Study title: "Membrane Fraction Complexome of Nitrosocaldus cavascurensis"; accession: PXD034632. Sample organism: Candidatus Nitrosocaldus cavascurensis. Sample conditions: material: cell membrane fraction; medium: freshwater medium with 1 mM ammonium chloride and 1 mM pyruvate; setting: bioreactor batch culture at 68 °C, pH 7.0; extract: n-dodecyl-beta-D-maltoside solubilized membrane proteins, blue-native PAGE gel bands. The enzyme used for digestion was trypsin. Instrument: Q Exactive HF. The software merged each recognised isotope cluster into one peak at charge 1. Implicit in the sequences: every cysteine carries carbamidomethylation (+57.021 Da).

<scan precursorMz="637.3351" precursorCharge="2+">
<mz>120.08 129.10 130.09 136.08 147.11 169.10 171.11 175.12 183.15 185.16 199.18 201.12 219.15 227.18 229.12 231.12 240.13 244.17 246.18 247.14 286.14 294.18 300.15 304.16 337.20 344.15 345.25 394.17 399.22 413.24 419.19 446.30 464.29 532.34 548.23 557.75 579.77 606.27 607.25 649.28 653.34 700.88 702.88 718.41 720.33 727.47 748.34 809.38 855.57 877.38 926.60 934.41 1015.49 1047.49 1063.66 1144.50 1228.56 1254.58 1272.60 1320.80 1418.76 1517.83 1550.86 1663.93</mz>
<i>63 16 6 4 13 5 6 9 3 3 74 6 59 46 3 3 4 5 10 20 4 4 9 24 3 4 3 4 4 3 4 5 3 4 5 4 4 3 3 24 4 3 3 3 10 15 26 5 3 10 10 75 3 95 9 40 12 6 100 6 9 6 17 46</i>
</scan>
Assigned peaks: 175.12 = y1 | 304.16 = y2 | 419.19 = y3 | 548.23 = y4 | 649.28 = y5 | 748.34 = y6 | 877.38 = y7 | 934.41 = y8 | 1047.49 = y9 | 227.18 = b2 | 199.18 = a2 | 286.14 = int GEV | 300.15 = int LGE | 399.22 = int LGEV | 413.24 = int ILGE
Sequences that fit:
#1 LILGEVTEDER (99%)
Formula: C54H92N14O21 | Bond coverage: 9 of 10 | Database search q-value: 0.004 | Protein match: Uncharacterized protein (NCAV_1045, A0A2K5ARD8) | Taxon: Candidatus Nitrosocaldus | Neutral mass: 1272.656 Da | Stretches of unproven order: none